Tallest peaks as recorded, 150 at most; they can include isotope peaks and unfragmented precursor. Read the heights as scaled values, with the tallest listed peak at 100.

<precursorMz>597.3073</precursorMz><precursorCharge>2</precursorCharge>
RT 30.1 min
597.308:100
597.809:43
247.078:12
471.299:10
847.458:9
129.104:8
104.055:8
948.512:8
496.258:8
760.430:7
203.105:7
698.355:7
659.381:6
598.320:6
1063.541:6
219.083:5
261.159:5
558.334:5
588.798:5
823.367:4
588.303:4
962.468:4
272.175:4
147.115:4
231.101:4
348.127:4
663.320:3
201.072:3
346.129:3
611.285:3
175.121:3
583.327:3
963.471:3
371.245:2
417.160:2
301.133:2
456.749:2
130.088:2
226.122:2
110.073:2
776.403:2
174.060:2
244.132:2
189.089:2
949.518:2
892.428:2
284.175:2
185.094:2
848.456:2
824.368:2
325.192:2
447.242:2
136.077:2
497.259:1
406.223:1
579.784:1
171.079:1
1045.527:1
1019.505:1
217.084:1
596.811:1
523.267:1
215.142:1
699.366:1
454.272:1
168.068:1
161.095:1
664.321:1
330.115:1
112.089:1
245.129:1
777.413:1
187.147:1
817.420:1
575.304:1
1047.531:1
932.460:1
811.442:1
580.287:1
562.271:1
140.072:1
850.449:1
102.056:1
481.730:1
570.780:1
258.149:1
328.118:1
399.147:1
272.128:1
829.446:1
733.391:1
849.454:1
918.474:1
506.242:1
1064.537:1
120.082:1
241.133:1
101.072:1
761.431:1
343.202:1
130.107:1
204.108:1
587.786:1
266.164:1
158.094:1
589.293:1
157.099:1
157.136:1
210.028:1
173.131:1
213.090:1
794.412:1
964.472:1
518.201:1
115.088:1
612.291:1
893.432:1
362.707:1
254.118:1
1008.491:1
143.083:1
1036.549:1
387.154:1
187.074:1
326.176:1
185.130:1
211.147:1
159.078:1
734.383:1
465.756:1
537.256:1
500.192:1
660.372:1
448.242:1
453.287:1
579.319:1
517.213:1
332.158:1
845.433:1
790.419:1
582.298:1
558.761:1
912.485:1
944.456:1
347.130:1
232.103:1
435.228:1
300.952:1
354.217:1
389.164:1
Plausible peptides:
  LTRPDDFSSR - 0.99
Precursor error: +13.7 ppm; Cleavages seen: 7 of 9; Protein match: FAD/NAD(P)-binding protein (KIJ07_00755, A0ABS7V1Y4); Residues: 112-121; Protein's organism: Leuconostoc gelidum; Observed mass: 1192.600 Da
Annotation: 112.09: imm. R-NH3 | 120.08: imm. F | 158.09: y1-NH3+ | 175.12: y1+ | 187.15: a2+ | 215.14: b2+ | 245.13: y2-NH3+ | 332.16: y3-NH3+ | 354.22: b3-NH3+ | 371.25: b3+ | 481.73: y8-NH3++ | 496.26: y4+ | 497.26: y4+ iso1 | 583.33: b5+ | 588.30: precursor-H2O++ | 588.80: precursor-NH3++ | 597.31: precursor++ | 597.81: precursor++ iso1 | 611.29: y5+ | 612.29: y5+ iso1 | 698.36: b6+ | 823.37: y7+ | 824.37: y7+ iso1 | 845.43: b7+ | 932.46: b8+
Likely also present: MDTSTTSPINK (2+, m/z 597.79): 147.12: y1+ | 247.08: b2+ | 261.16: y2+ | 348.13: b3+ | 471.30: y4+ | 558.33: y5+ | 659.38: y6+ | 760.43: y7+ | 847.46: y8+ | 948.51: y9+ | 1063.54: y10+

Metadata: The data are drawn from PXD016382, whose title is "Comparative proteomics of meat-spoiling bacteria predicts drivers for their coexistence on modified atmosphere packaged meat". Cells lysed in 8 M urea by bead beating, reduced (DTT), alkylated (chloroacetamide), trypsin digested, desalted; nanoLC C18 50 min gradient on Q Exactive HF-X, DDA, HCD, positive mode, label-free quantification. Sample details: material: bacterial cells; medium: meat simulation medium; time: exponential growth phase. The peptides result from digestion with trypsin. The instrument in this experiment was Q Exactive HF-X; ions were fragmented by HCD.